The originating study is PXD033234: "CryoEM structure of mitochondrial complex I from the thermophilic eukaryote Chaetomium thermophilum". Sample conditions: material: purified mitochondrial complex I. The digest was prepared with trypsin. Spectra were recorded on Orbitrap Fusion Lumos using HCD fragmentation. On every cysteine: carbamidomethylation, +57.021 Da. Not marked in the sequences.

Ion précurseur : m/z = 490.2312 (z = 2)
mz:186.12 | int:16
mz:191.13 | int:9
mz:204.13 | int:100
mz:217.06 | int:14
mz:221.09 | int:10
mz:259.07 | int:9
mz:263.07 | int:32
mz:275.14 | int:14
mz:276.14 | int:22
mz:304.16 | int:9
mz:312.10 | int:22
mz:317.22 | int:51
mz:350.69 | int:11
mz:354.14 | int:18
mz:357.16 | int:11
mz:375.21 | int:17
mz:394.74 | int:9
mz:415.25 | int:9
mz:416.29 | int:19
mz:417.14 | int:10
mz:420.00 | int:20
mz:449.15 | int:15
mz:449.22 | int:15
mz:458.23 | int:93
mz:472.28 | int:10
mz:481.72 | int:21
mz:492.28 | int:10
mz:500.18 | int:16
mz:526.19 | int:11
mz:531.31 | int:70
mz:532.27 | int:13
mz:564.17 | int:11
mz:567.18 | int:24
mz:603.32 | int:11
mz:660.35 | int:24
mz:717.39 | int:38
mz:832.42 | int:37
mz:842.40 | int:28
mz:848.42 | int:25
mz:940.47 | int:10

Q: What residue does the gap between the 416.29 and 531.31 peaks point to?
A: The interval measures 115.02 and matches aspartate (D), residue mass 115.03.

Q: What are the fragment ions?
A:
* 186.12 = y2-H2O
* 204.13 = y2
* 263.07 = b2
* 317.22 = y3
* 350.69 = y6-NH3++
* 416.29 = y4
* 417.14 = int. DWD
* 449.15 = b3
* 458.23 = prec-CH4SO++
* 481.72 = prec-NH3++
* 500.18 = b4-CH4SO
* 531.31 = y5
* 564.17 = b4
* 717.39 = y6
* 832.42 = y7

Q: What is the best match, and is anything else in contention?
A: M[Oxidation]DWDVLGK (99%)